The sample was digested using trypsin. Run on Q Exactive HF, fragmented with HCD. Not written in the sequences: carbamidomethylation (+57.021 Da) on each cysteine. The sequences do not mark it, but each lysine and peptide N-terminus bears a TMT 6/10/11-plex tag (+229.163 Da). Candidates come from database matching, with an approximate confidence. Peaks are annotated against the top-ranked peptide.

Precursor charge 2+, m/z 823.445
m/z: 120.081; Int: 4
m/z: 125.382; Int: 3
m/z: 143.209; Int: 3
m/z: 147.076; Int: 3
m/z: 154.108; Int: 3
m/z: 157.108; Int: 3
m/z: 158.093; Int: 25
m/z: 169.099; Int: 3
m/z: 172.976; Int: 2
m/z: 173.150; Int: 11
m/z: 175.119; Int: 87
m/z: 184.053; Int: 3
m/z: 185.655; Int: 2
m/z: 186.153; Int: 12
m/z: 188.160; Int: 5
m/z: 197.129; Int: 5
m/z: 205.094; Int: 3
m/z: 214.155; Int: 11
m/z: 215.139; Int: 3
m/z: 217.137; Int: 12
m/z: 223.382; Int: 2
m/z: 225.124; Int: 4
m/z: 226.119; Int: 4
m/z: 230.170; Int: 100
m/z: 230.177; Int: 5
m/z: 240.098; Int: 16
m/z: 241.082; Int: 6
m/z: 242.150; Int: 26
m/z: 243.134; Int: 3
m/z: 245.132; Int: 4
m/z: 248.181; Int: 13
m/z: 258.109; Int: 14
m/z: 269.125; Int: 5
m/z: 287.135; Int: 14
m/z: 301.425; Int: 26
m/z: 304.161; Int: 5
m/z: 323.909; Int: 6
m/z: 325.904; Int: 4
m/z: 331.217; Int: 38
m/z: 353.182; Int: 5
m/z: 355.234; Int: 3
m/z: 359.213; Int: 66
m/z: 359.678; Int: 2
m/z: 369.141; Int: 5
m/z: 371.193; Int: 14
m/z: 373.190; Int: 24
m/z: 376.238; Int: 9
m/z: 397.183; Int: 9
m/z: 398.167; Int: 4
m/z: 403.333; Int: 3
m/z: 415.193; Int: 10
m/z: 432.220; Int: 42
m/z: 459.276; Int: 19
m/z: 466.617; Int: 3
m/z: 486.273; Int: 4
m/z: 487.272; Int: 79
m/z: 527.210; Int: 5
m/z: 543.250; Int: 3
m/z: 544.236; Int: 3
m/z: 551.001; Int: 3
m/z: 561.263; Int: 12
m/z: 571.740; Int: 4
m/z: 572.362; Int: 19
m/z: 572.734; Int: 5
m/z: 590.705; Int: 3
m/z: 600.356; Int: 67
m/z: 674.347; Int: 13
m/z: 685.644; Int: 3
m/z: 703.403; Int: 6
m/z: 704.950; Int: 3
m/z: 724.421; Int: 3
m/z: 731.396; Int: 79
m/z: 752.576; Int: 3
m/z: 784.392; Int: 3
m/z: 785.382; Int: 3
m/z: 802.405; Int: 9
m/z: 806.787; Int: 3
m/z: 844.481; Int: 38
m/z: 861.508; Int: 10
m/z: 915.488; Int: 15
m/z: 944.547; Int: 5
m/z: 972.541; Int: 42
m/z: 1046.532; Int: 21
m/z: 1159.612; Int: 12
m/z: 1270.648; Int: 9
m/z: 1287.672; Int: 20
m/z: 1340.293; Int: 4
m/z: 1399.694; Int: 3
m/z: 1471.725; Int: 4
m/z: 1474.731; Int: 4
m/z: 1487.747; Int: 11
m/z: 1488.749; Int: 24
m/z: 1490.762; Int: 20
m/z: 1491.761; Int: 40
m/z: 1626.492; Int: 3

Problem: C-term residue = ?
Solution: It is arginine (R).

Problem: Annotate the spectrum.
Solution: 175.119: y1, 304.161: y2, 432.220: y3, 561.263: y4, 674.347: y5, 802.405: y6, 915.488: y7, 1046.532: y8, 1159.612: y9, 1287.672: y10, 359.213: b1, 487.272: b2, 600.356: b3, 731.396: b4, 844.481: b5, 972.541: b6, 157.108: y1-H2O, 158.093: y1-NH3, 287.135: y2-NH3, 415.193: y3-NH3, 543.250: y4-H2O, 544.236: y4-NH3, 784.392: y6-H2O, 785.382: y6-NH3, 1270.648: y10-NH3, 331.217: a1, 459.276: a2, 572.362: a3, 703.403: a4, 944.547: a6, 214.155: internal QI-CO, 215.139: internal IE-CO, 217.137: internal IM-CO, 225.124: internal IE-H2O, 240.098: internal EQ-H2O, 242.150: internal QI, 243.134: internal IE, 245.132: internal IM, 258.109: internal EQ, 353.182: internal QIE-H2O, 355.234: internal LQI, 371.193: internal QIE, 373.190: internal QIM, 486.273: internal QIML, 230.170: cleaved tag

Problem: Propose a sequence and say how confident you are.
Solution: EQIMLQIEQER
Confidence: 99%
Not ruled out: none